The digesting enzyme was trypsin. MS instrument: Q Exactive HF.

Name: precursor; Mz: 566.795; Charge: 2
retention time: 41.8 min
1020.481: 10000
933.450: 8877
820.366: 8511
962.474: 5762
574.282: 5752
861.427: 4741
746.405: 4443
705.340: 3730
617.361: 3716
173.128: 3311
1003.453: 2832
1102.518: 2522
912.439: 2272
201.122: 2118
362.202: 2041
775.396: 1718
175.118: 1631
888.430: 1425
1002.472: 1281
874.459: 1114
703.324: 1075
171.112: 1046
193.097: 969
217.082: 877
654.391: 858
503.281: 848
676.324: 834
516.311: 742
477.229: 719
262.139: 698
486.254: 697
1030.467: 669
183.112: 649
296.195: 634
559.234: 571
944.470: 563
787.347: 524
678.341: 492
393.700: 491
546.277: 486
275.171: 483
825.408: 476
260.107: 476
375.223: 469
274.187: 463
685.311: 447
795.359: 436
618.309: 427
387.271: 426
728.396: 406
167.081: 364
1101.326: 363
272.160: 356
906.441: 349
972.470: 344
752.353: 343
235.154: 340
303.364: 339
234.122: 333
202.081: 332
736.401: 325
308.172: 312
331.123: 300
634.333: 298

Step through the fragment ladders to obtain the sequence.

For precursor m/z 566.795 and charge 2+: neutral mass 1131.575 Da.

y series | from C-terminus | start H2O + H+ (19.018):
y1 175.118: +156.100 = R
y2 274.187: +99.069 = V
y3 387.271: +113.084 = L/I
y4 516.311: +129.040 = E
y5 617.361: +101.050 = T
y6 746.405: +129.044 = E
y7 861.427: +115.022 = D
y8 962.474: +101.047 = T
Gap between the last y ion and the whole peptide (MH+): 170.11 = tentatively A + V, or G + L/I, order unknown

The b series is read from the N-terminus and starts from a proton (1.007):
b2 171.112: +170.105 = tentatively A + V, or G + L/I, order unknown
b3 272.160: +101.048 = T

These steps get as far as {170.105}TDETELVR, leaving the gaps open. Leu and Ile weigh the same, so both are written L.

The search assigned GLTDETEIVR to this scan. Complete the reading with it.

GL accounts for the 170.105 gap (calc. 170.106).
Whole peptide: calculated 1131.577 Da, measured 1131.575.

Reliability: 99%
Fragment assignments:
b(2) 171.112
y(1) 175.118
b(3) 272.160
y(2) 274.187
y(3) 387.271
y(4) 516.311
y(5) 617.361
y(6)-H2O 728.396
y(6) 746.405
y(7) 861.427
y(8)-H2O 944.470
y(8) 962.474
Likely interfering peptide: LSLDSDQLDK, 2+, precursor 567.29. Ions: b(2) 201.122, y(2) 262.139, y(3) 375.223, y(4) 503.281, y(5) 618.309, y(6) 705.340, y(7) 820.366, y(8) 933.450, y(9) 1020.481